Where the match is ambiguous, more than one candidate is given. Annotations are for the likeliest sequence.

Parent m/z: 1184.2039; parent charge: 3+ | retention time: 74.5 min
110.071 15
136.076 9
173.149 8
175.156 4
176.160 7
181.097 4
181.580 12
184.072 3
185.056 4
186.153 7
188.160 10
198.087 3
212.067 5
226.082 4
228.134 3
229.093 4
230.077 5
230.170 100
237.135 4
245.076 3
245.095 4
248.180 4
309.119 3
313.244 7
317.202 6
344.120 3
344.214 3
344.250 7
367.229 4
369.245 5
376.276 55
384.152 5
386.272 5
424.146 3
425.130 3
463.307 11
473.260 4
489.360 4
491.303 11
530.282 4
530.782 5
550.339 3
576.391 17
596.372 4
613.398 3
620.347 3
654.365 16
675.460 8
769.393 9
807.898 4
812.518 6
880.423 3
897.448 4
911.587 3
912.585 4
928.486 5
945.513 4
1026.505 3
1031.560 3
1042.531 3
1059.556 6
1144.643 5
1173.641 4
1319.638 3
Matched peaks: y1 +K(tmt) = 376.276; y2 +D = 491.303; y3 +Y = 654.365; y4 +D = 769.393; y5 +Q = 897.448; b1 +(tmt)-R = 386.272; b3 +IN = 613.398; b6 +SMN = 945.513; b6^2+ = 473.260; b7 +N = 1059.556; b7^2+ = 530.282; y5-NH3 = 880.423; y9-CH4SO = 1319.638; b3-NH3 = 596.372; b6-NH3 = 928.486; b7-NH3 = 1042.531; a7 = 1031.560; internal-NND = 344.120; imm Y = 136.076; cleaved tag = 230.170; b7^2+ isotope = 530.782
Candidate sequences: {"(tmt)-RINSMNNLQS(ph)EDLNNDPM(ox)NQQDYDK(tmt)": "fairly confident, 90%"}
PTMs: a TMT 6/10/11-plex tag on the N-terminus, phosphorylation on S10, oxidation on M18 and a TMT 6/10/11-plex tag on K25
Precursor error: -0.2 ppm
Backbone bonds with an ion: 9 of 24
Protein: J domain-containing protein (PF3D7_1142100, Q8IHU4)
Protein positions: 569-593
Residues the ladder does not order: I2-N3, S4-N6, L8-Q20

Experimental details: The sample derives from Plasmodium falciparum 3D7. The sample: strain: 3D7 DiCre PP7-HA:loxP; material: schizonts (saponin-lysed parasite pellet); medium: RPMI 1640 with Albumax II in human erythrocytes; extract: SMOAC phosphopeptide enrichment, basic reversed-phase fractionation; tmt channels: vehicle (DMSO) vs rapamycin-induced PP7 disruption, 5 each; fraction: fraction 4. The digestion used trypsin. These are HCD spectra acquired on Orbitrap Eclipse.